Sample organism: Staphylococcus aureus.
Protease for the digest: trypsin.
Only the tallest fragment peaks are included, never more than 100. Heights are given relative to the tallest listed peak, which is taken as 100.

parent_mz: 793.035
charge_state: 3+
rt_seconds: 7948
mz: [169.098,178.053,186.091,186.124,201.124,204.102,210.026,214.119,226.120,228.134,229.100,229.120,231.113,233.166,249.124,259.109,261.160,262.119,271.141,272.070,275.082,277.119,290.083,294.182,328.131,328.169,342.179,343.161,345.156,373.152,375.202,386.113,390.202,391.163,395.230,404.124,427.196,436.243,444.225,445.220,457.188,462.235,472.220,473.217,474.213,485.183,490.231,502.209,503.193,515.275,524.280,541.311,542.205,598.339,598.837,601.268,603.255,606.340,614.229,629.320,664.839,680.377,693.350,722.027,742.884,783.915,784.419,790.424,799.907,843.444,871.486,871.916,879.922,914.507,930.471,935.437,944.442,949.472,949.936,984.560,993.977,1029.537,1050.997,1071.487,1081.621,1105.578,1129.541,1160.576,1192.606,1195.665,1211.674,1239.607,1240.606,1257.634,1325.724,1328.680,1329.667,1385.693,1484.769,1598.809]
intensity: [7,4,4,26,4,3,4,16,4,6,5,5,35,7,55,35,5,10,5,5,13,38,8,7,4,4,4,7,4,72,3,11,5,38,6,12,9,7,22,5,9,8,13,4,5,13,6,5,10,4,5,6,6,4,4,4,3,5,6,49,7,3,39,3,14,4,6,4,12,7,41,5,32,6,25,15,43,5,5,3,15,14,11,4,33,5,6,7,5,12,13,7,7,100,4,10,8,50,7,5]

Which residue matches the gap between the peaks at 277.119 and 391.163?
The match is asparagine (N): gap 114.044, residue mass 114.043.

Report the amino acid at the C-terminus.
Lysine, K.

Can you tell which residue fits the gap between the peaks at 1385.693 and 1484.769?
Delta = 99.076; match: valine (V) (residue mass 99.068).

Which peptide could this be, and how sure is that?
EFNVEC(+57.02)NVGAPMVSYRETFK
Confidence: firm, 99%

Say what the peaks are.
169.098  internal AP
186.124  internal NV-CO
201.124  internal VE-CO
214.119  internal NV
226.120  internal GAP
228.134  internal VGA
229.100  internal PM
229.120  internal VE
249.124  a2+
259.109  b2-H2O+
262.119  internal FN
271.141  internal NVG
272.070  internal EC(+57.02)-H2O
275.082  internal C(+57.02)N
277.119  b2+
290.083  internal EC(+57.02)
294.182  y2+
328.169  internal PMV
342.179  internal NVGA
343.161  internal NVE
373.152  b3-H2O+
386.113  internal EC(+57.02)N-H2O
391.163  b3+
395.230  y3+
404.124  internal EC(+57.02)N
462.235  a4+
472.220  b4-H2O+
490.231  b4+
503.193  internal NVEC(+57.02)
515.275  y8++
601.268  b5-H2O+
629.320  y10++
664.839  y11++
680.377  y5+
693.350  y12++
742.884  y13++
799.907  y14++
843.444  y6+
879.922  y15++
930.471  y7+
935.437  y16-H2O++
944.442  y16++
993.977  y17++
1029.537  y8+
1050.997  y18++
1160.576  y9+
1240.606  y10-NH3+
1257.634  y10+
1328.680  y11+
1385.693  y12+
1484.769  y13+
1598.809  y14+

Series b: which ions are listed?
b2, b3 and b4.

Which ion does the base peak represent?
At m/z 1257.634 the ion is y10+, which denotes the last 10 residues (PMVSYRETFK), charge 1+.

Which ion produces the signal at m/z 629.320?
The ion at m/z 629.320 is y10++, corresponding to the last 10 residues (PMVSYRETFK), charge 2+.

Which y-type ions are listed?
y2, y3, y5, y6, y7, y8, y9, y10, y11, y12, y13, y14, y15, y16, y17 and y18.